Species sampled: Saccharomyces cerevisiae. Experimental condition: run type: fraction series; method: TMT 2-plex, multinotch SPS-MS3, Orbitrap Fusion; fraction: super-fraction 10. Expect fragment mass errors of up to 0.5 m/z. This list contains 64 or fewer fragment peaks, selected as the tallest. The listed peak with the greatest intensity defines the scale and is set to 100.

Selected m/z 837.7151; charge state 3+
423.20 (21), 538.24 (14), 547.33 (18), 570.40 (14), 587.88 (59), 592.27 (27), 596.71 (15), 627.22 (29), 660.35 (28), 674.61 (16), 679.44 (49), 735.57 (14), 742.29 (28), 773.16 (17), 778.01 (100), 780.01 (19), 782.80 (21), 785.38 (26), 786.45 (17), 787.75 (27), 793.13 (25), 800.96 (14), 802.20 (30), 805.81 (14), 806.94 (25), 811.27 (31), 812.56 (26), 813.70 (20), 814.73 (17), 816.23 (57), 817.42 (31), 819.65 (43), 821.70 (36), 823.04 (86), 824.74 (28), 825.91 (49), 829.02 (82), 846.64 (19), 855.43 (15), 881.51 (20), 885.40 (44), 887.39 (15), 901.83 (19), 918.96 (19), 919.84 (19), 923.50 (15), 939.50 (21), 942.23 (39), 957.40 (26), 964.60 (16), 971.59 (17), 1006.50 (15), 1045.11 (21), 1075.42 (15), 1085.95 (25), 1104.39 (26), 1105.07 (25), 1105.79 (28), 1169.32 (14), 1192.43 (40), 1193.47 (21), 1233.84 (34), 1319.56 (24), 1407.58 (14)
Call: (+229.16)-GSAFSPDDSVSQFQSDGFM(+15.99)TR, high, 99%
Mods: a TMT 6/10/11-plex tag on the N-terminus and oxidation on M19
Molecular formula: C104[13C]4H160N27[15N]O39S
Theoretical neutral mass: 2510.1223 Da
Precursor mass error: +0.5 ppm
Source protein: Vacuolar amino acid transporter 1 (AVT1, P47082)
Species: Saccharomyces cerevisiae
Neutral mass: 2510.123 Da
Stretches of unproven order: G1-F4, P6-D7, S9-V10, S11-Q12, Q14-S15, M19-R21
Peaks accounted for: [(423.20, "y3"), (587.88, "b10-18(2+)"), (592.27, "b4"), (596.71, "b10(2+)"), (627.22, "y5"), (660.35, "y11(2+)"), (679.44, "b5"), (742.29, "y6"), (778.01, "b13(2+)"), (811.27, "y14(2+)"), (885.40, "b15(2+)"), (957.40, "y8"), (971.59, "b17(2+)"), (1006.50, "b8"), (1045.11, "b18(2+)"), (1075.42, "b9-18"), (1104.39, "y9"), (1192.43, "b10"), (1193.47, "b10 isotope"), (1319.56, "y11"), (1407.58, "b12")]